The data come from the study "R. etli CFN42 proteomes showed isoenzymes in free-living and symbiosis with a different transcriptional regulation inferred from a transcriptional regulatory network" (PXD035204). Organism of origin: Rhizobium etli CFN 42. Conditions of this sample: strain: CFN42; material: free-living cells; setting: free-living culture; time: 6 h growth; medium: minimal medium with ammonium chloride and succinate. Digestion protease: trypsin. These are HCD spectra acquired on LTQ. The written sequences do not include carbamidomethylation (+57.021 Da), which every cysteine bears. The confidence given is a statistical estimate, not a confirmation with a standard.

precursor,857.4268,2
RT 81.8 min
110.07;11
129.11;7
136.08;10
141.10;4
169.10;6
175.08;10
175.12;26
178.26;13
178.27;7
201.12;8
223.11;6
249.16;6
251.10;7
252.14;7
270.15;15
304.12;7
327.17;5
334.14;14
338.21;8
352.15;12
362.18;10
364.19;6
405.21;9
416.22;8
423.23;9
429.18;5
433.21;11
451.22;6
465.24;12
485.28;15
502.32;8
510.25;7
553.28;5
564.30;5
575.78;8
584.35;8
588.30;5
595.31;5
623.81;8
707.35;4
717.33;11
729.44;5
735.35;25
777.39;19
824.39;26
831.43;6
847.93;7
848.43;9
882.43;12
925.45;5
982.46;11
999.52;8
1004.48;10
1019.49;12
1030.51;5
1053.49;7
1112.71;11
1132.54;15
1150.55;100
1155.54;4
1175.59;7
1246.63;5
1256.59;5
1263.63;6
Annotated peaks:
ion	m/z
y4	416.22
y5	553.28
y8	824.39
y9	925.45
y10	982.46
y11	1053.49
y12	1150.55
y12++	575.78
y13	1263.63
b2	201.12
b4	451.22
b5	564.30
y12-H2O	1132.54
y13-NH3++	623.81
b3-H2O	270.15
b4-H2O	433.21
a4	423.23
prec-H2O++	848.43
internal-PA-CO	141.10
internal-PA	169.10
internal-SY-CO	223.11
internal-SY	251.10
internal-PAGT	327.17
internal-TSY-H2O	334.14
internal-TSY	352.15
internal-SYL	364.19
internal-TSYL	465.24
imm H	110.07
imm Y	136.08
Top candidate: VTSYLPAGTPSSHPTAQ [0.99]
Molecular formula: C75H116N20O26 | Calculated mass: 1712.8370 Da | Share of listed intensity explained: 52% | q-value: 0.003 | Organism: Rhizobium etli | Observed mass: 1712.839 Da | Termini: one end was not made by the enzyme | Stretches of unproven order: V1-T2, S3-Y4, P10-S12, P14-Q17